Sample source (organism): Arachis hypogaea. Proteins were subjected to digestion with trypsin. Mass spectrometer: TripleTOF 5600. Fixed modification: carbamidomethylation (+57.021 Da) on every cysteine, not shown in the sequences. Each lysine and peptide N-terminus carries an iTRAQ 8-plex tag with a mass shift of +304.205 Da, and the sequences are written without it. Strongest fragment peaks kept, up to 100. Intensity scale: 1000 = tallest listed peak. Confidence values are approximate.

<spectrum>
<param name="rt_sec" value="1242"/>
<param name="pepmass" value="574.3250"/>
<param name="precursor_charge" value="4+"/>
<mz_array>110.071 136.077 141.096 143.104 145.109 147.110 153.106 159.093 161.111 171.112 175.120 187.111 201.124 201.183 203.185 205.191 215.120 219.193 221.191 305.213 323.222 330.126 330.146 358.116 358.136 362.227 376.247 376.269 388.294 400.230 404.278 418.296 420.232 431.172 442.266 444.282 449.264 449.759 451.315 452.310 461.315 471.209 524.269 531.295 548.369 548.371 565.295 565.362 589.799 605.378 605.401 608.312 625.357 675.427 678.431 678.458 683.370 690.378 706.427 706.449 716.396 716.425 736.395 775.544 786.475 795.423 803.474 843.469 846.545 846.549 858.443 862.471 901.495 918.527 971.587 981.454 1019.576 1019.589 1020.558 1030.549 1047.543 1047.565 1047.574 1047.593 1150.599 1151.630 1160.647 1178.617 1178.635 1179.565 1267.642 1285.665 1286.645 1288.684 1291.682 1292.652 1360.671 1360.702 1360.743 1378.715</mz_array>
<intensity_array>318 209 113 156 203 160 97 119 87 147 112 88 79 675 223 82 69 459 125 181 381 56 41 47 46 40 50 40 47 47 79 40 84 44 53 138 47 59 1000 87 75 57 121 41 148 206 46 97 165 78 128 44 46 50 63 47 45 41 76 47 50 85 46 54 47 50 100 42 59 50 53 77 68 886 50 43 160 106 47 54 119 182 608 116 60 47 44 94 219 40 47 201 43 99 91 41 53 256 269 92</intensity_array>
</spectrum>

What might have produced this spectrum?
RLTQDEMLSLPTGPK
Est. probability: 99%

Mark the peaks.
451.315 y1, 548.371 y2, 605.401 y3, 706.449 y4, 461.315 b1, 918.527 b5, 1047.574 b6, 1178.617 b7, 589.799 b7++, 1291.682 b8, 1378.715 b9, 786.475 b4-NH3, 901.495 b5-NH3, 1030.549 b6-NH3, 1360.702 b9-H2O, 1019.576 a6, 305.213 whole tag

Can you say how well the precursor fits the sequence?
Referenced to the computed m/z of 574.3304, the error is -9.4 ppm.

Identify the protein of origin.
Uncharacterized protein (Ahy_A03g010635, A0A445DN07), residues 72 to 86 (other genes whose proteins hold it: 1).

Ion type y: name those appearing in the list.
y1, y2, y3 and y4.